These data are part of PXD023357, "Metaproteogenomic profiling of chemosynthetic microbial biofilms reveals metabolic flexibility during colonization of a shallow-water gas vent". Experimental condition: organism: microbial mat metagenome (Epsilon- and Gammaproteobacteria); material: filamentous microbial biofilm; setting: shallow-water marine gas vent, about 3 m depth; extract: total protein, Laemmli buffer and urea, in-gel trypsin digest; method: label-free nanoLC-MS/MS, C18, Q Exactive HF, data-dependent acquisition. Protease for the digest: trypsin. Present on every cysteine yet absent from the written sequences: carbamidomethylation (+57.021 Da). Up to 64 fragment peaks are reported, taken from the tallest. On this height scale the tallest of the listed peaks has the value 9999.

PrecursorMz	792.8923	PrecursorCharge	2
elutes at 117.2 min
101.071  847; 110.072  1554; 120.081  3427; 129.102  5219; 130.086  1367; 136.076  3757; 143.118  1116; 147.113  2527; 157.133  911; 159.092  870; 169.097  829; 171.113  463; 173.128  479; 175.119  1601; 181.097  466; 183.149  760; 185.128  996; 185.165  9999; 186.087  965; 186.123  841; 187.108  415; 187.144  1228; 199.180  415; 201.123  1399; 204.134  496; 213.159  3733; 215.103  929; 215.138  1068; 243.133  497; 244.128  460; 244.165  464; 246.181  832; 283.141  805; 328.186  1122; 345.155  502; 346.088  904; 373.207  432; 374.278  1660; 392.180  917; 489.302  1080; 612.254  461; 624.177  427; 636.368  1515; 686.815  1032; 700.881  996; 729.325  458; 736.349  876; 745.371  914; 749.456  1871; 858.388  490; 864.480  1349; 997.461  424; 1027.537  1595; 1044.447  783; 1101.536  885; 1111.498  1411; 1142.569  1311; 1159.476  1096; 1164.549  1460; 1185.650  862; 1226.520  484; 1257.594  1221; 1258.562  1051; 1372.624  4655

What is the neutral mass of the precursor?
Taking the proton mass 1.00728 off the m/z and then multiplying by 2 gives 1583.770 Da.

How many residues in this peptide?
Number of residues: 13.

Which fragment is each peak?
147.11  y1
246.18  y2
374.28  y3
489.30  y4
636.37  y5
749.46  y6
864.48  y7
1027.54  y8
1142.57  y9
1257.59  y10
1372.62  y11
686.82  y11^2+
736.35  y12^2+
213.16  b2
328.19  b3
129.10  y1-H2O
130.09  y1-NH3
185.17  a2
244.13  int(DK)
346.09  int(DDD)
392.18  int(YDL)
120.08  imm. F
136.08  imm. Y

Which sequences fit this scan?
LVDDDYDLFDKVK
ID confidence: 99%
Likely also present: VDIVDGEFVGCYGR (2+), giving y1 175.12, b2 215.10, y5 612.25, y7 858.39, y9 1044.45, y10 1159.48